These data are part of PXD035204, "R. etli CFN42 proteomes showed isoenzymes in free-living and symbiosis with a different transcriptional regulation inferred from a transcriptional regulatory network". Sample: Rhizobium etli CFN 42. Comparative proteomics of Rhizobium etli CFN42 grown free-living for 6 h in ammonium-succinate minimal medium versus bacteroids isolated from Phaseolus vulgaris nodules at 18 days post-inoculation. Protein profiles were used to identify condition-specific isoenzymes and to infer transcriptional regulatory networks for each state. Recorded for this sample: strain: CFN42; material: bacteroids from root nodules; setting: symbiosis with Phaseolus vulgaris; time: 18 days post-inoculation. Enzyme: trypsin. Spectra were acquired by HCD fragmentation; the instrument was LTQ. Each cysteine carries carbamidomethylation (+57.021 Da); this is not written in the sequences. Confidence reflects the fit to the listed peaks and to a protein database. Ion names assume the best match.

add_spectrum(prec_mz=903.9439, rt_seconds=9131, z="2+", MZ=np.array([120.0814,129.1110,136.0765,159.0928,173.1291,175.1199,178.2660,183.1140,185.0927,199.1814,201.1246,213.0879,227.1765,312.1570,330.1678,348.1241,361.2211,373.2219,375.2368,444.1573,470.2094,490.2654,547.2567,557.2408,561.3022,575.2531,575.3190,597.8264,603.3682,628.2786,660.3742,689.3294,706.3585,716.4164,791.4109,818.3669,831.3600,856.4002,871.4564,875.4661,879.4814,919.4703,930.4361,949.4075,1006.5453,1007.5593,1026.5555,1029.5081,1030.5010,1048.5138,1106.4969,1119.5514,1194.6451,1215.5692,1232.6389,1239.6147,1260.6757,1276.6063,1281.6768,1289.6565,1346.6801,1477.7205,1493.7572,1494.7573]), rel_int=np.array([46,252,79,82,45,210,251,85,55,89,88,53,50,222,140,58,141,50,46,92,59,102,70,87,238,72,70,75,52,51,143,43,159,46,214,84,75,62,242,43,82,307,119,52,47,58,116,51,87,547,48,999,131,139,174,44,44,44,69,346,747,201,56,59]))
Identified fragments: 175.1199 (y1 +R); 361.2211 (y3 +SV); 490.2654 (y4 +E); 561.3022 (y5 +A); 660.3742 (y6 +V); 791.4109 (y7 +M); 919.4703 (y8 +Q); 1048.5138 (y9 +E); 1119.5514 (y10 +A); 1232.6389 (y11 +L); 1289.6565 (y12 +G); 1346.6801 (y13 +G); 1477.7205 (y14 +M); 201.1246 (b2 +IS); 330.1678 (b3 +E); 575.2531 (b6 +MGG); 1030.5010 (y9-H2O); 183.1140 (b2-H2O); 312.1570 (b3-H2O); 557.2408 (b6-H2O); 173.1291 (a2); 547.2567 (a6); 348.1241 (internal SEM)
First choice: ISEMGGLAEQMVAESVR, 99%
Chemical formula: C74H127N21O27S2
Precursor error: +4.5 ppm
Backbone bonds with an ion: 14 of 16
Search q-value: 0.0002
Order taken from the database: I1-S2, S15-V16